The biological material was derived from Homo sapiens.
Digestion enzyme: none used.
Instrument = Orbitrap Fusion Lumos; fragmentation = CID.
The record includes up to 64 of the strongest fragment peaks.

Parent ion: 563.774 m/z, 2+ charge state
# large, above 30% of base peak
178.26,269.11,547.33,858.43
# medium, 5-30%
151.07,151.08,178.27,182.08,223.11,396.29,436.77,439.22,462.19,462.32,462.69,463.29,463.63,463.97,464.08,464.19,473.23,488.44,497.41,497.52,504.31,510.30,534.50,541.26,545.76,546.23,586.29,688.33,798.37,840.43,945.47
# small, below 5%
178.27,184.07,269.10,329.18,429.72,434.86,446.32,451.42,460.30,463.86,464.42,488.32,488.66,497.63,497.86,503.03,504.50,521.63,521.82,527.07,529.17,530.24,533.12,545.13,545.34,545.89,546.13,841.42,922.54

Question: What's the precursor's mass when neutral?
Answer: Subtract 1.00728 from the m/z and multiply the result by 2: 1125.533 Da.

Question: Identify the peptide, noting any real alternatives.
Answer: QSLPDFGISY
How sure: 0.99

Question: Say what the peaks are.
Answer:
y1: 182.08
y2: 269.11
y4: 439.22
y5: 586.29
y7: 798.37
b3: 329.18
b5: 541.26
b6: 688.33
b8: 858.43
b9: 945.47
b8-18: 840.43
b8-17: 841.42

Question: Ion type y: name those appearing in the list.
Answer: y1, y2, y4, y5 and y7.